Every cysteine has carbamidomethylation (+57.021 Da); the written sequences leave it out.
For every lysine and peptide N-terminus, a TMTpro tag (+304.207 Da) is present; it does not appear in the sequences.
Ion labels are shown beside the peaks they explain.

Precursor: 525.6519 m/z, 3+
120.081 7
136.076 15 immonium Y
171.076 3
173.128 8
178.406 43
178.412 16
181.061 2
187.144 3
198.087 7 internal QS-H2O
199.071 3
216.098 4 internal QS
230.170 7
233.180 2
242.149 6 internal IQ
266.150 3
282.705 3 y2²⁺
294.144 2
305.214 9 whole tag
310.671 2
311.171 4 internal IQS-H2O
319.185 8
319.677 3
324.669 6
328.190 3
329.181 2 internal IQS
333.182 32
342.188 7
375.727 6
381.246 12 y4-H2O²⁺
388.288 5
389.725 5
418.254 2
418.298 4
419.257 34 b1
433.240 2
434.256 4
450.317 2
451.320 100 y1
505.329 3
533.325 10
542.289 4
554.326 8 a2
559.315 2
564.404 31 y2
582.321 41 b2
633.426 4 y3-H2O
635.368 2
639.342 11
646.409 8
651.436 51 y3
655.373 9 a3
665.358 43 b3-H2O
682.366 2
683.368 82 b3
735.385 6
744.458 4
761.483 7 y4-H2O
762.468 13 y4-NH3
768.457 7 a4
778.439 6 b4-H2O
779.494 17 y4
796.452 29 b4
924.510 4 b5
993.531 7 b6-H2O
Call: NYTIQSLK
Reliability: 99%
Competing matches: nothing close
Mods: only the fixed ones
Chemical formula: C59[13C]14H121N13[15N]4O20
Calculated monoisotopic mass: 1573.9325 Da
Error: +0.9 ppm
Share of listed intensity explained: 70%
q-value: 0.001
Protein: Charged multivesicular body protein 5 (CHMP5, Q9NZZ3)
Organism: Homo sapiens
Order not shown by the fragments: none

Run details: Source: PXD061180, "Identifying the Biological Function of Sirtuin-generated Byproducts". The analysed material came from Homo sapiens. The sample: strain: HCT116; material: cell lysate; extract: soluble fraction after 48-58 °C heat gradient; multiplexed treatments: water control, O-acetyl-ADP-ribose, ADP-ribose, nicotinamide, NAD, AMP (1 mM each). Digestion enzyme: trypsin. For these measurements the instrument was Orbitrap Fusion Lumos and fragmentation was done by HCD.